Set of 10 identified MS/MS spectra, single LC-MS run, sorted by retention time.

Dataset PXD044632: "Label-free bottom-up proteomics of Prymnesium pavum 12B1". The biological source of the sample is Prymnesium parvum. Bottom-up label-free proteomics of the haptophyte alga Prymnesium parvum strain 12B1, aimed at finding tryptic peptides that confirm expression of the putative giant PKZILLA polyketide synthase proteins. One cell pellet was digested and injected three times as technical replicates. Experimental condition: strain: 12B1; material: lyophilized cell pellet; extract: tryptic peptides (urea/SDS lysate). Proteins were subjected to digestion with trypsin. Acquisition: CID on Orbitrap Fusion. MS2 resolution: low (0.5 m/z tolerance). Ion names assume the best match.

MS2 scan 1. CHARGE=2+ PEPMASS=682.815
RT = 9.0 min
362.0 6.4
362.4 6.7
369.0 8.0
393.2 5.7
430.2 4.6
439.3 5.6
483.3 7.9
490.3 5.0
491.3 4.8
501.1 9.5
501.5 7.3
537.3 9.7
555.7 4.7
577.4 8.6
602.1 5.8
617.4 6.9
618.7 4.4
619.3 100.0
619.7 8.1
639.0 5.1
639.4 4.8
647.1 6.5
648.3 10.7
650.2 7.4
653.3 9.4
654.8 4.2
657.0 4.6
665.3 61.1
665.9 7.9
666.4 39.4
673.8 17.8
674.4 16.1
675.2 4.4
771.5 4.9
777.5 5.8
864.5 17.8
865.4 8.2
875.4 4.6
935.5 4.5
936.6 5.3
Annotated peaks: 362.4 [y3], 490.3 [y5], 577.4 [y6], 648.3 [y7], 777.5 [y8], 864.5 [y9], 935.5 [y10], 430.2 [b4], 501.1 [b5], 875.4 [b9], 483.3 [b5-H2O], 771.5 [b8-NH3], 673.8 [p-H2O++], 865.4 [y9 iso1]
Best hit: AEQTASEASGASQK
P(correct): 99%
Mods: none

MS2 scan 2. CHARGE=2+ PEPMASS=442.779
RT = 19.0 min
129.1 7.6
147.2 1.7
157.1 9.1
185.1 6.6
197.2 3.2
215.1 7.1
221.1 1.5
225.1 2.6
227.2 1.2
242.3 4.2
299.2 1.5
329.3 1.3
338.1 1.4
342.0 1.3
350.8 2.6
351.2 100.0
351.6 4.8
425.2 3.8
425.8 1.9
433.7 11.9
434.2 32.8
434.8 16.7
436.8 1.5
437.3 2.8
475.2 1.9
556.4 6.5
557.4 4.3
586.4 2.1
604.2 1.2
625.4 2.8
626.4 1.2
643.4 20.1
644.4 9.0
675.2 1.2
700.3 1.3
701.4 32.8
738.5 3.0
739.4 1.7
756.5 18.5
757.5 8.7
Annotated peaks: 147.2 [y1], 556.4 [y5], 643.4 [y6], 756.5 [y7], 129.1 [y1-H2O], 225.1 [b2-NH3], 434.2 [p-H2O++], 644.4 [y6 iso1], 757.5 [y7 iso1]
Best hit: KLSPAQLK
P(correct): 99%
Mods: none

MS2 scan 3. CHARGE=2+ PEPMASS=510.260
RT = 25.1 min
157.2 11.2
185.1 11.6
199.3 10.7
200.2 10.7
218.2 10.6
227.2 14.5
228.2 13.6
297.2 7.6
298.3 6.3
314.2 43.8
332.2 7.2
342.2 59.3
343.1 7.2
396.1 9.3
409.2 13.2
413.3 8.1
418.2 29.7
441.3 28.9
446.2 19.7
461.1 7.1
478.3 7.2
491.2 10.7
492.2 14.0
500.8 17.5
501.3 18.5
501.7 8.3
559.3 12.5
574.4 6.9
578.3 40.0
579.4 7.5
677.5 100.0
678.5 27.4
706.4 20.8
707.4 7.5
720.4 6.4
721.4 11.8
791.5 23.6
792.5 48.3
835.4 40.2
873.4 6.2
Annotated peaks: 218.2 [y2], 332.2 [y3], 446.2 [y4], 559.3 [y5], 706.4 [y6], 835.4 [y7], 418.2 [y7++], 185.1 [b2], 314.2 [b3], 461.1 [b4], 574.4 [b5], 873.4 [b8], 409.2 [y7-H2O++], 297.2 [b3-NH3], 157.2 [a2], 501.3 [p-H2O++], 707.4 [y6 iso1]
Best hit: AIEM(ox)LNNAK
P(correct): 99%
Mods: oxidation on M4

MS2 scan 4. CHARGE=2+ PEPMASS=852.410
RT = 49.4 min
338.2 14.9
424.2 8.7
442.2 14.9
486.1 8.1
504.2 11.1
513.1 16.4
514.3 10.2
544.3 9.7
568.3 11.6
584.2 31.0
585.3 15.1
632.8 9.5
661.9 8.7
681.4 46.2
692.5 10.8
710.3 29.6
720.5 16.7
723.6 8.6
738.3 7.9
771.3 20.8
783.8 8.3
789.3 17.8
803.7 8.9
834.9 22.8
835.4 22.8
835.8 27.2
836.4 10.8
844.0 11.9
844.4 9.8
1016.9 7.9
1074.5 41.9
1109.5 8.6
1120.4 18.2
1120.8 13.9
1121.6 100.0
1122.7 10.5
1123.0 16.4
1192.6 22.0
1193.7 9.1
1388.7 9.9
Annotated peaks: 720.5 [y7], 835.4 [y8], 1120.4 [y11], 442.2 [b5], 513.1 [b6], 584.2 [b7], 681.4 [b8], 424.2 [b5-H2O], 585.3 [b7 iso1]
Best hit: (ac)-AVASAAAPSTDSSTQAAR
P(correct): 90%
Mods: acetylation on the N-terminus

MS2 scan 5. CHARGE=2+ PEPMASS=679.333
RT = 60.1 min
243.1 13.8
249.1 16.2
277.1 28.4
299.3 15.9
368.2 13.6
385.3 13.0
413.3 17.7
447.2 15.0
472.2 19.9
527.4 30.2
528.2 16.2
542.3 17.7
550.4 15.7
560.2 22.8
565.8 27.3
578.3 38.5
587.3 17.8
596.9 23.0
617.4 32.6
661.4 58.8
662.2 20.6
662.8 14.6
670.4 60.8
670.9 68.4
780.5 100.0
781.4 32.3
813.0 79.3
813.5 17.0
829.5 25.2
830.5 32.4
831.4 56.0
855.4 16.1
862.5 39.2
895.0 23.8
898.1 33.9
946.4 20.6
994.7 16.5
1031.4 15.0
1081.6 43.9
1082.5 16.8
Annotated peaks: 617.4 [y5], 780.5 [y6], 994.7 [y8], 1081.6 [y9], 277.1 [b2], 578.3 [b5], 385.3 [y3-H2O], 596.9 [y10-H2O++], 249.1 [a2], 447.2 [b4-H2O or y7++], 670.4 [p-H2O++], 781.4 [y6 iso1], 1082.5 [y9 iso1]
Best hit: FESTIYDVQQK
P(correct): 99%
Mods: none

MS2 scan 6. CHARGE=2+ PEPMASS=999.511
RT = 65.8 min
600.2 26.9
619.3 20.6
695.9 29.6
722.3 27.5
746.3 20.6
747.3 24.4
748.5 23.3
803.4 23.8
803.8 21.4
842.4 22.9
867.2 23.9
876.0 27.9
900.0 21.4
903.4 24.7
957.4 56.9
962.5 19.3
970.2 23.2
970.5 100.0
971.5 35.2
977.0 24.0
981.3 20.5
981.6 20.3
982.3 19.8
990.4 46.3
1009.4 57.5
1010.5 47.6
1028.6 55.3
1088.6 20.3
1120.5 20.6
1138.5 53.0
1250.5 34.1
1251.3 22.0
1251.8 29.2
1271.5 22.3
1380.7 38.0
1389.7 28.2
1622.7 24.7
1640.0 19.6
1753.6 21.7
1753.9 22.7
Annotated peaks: 957.4 [y9], 1028.6 [y10], 1271.5 [y13], 900.0 [y18++], 970.5 [b10], 1138.5 [b12], 842.4 [y8-H2O], 1120.5 [b12-H2O], 990.4 [p-H2O++], 971.5 [b10 iso1]
Best hit: QAVSVIEGGEAPSSQAIAQR
P(correct): 90%
Mods: none

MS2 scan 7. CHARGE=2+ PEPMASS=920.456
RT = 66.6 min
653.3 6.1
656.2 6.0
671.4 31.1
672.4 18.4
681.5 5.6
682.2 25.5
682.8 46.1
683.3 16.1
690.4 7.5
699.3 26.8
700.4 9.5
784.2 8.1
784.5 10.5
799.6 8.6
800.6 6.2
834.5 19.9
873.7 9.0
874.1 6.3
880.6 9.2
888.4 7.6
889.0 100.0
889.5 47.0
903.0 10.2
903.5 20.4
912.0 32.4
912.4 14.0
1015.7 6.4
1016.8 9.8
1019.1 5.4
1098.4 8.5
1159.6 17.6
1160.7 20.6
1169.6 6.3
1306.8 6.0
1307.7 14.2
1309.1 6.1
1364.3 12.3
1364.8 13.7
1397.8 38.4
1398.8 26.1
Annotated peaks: 671.4 [y6], 799.6 [y7], 1015.7 [y9], 1159.6 [y11], 1306.8 [y12], 784.2 [y14++], 681.5 [b6], 912.4 [b9], 1169.6 [b11]
Best hit: ASDM(ox)LFGSSEKPSVQLK
P(correct): 90%
Mods: oxidation on M4

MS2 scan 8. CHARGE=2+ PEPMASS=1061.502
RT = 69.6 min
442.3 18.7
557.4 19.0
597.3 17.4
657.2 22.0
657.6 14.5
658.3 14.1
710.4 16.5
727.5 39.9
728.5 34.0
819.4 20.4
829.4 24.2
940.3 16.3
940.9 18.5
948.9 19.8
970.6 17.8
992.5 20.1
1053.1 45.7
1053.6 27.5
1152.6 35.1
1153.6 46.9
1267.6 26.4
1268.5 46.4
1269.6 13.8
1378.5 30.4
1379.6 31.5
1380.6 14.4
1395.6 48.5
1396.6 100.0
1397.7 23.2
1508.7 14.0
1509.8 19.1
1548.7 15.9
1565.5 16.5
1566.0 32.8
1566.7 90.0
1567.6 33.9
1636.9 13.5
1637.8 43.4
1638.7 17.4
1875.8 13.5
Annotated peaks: 442.3 [y4], 657.2 [y6], 829.4 [y8], 992.5 [y9], 1152.6 [y10], 1267.6 [y11], 1395.6 [y12], 1508.7 [y13], 1566.0 [y14], 1636.9 [y15], 948.9 [y17++], 557.4 [b5], 727.5 [b7], 970.6 [b9], 1548.7 [y14-NH3], 597.3 [b6-NH3], 710.4 [b7-NH3 or y7-H2O]
Best hit: ILQMAGIQDC(cam)YTASQGHTK
P(correct): 99%
Mods: carbamidomethylation on C10

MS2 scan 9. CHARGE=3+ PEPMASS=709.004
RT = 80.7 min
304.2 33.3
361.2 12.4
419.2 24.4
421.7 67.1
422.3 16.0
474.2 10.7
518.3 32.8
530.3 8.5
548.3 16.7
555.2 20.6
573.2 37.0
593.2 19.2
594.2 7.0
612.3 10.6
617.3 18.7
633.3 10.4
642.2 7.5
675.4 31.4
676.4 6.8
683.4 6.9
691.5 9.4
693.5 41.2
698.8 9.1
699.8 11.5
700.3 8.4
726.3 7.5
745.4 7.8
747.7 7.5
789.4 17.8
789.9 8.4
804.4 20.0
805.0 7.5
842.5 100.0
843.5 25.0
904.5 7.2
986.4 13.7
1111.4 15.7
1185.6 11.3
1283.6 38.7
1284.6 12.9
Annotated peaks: 304.2 [y2], 419.2 [y3], 518.3 [y4], 617.3 [y5], 745.4 [y6], 842.5 [y7], 421.7 [y7++], 789.4 [y14++], 548.3 [b5], 1283.6 [b12], 642.2 [b12++], 804.4 [b15++], 698.8 [y13-H2O++], 904.5 [y16-H2O++], 693.5 [b6-H2O], 633.3 [b12-H2O++], 683.4 [a6], 843.5 [y7 iso1], 1284.6 [b12 iso1]
Best hit: VVTTFYPSDGSEPQVVDER
P(correct): 90%
Mods: none

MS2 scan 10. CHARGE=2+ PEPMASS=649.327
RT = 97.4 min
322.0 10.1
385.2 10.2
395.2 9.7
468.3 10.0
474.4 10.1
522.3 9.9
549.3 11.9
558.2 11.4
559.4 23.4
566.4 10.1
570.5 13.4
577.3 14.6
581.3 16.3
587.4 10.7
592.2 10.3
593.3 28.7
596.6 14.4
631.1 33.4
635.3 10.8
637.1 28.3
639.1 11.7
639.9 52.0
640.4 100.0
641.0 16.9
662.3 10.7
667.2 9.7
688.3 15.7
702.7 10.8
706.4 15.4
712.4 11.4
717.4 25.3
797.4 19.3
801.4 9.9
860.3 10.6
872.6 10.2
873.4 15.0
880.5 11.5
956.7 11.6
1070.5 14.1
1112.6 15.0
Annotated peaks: 322.0 [y2], 522.3 [y4], 593.3 [y5], 797.4 [y7], 1070.5 [y10], 558.2 [b6], 688.3 [b7-NH3], 640.4 [p-H2O++]
Best hit: QVASDGFASLFR
P(correct): 99%
Mods: none